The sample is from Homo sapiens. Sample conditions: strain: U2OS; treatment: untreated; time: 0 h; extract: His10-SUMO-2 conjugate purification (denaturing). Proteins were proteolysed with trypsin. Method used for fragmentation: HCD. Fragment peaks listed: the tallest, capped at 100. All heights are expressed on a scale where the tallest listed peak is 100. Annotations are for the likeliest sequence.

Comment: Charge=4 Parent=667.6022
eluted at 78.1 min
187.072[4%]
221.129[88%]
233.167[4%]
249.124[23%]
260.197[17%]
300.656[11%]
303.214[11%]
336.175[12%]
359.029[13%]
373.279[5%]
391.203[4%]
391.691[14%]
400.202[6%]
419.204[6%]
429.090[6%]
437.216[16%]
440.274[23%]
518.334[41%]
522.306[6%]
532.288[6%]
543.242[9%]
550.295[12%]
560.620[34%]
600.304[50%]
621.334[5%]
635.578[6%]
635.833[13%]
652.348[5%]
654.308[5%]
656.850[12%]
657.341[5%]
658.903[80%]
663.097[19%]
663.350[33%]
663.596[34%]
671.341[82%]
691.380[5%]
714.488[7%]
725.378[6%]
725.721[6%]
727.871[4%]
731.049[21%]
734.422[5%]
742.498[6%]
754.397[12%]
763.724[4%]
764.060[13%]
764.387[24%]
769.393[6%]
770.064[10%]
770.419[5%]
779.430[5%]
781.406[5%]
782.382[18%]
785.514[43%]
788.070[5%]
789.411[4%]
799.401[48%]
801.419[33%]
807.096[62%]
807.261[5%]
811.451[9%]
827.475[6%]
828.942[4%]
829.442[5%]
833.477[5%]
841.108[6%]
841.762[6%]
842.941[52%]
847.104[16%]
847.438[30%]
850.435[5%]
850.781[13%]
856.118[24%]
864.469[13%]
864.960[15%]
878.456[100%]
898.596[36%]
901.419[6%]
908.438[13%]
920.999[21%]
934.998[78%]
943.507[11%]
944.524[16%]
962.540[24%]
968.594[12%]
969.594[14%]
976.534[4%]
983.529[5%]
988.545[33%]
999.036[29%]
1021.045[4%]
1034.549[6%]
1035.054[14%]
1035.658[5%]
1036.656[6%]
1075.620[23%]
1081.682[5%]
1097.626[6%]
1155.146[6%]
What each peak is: y2 +RK = 303.21, y3 +H = 440.27, y4 +C(cam) = 600.30, y4(2+) = 300.66, y5 +A = 671.34, y5(2+) = 336.18, y6 +Q = 799.40, y6(2+) = 400.20, y8 +AL = 983.53, y13(3+) = 560.62, y17(3+) = 731.05, y18(3+) +D = 769.39, y19(3+) +L = 807.10, y20(3+) +F = 856.12, b2 +TF = 249.12, b8 = 988.55, b13(2+) = 842.94, b14(2+) +A = 878.46, b15(2+) +L = 935.00, b16(2+) +Q = 999.04, b17(2+) +A = 1034.55, b20(3+) +C(cam)HR = 841.11, y5-17 = 654.31, y6-17 = 782.38, y6-17(2+) = 391.69, a2 = 221.13, parent-18(4+) = 663.10, parent-17(4+) = 663.35, parent-17(4+) M+1 = 663.60, b17(2+) M+1 = 1035.05
Peptide call: TFLDILRETRFYEALQAC(cam)HRK (0.99)
Chemical formula: C119H187N35O33S
Calculated monoisotopic mass: 2666.3751 Da
Precursor error: +1.7 ppm
Matched intensity: 53%
Backbone bonds with an ion: 13 of 20
From protein: Zinc finger protein with KRAB and SCAN domains 2 (ZKSCAN2, Q63HK3)
Location: 507-527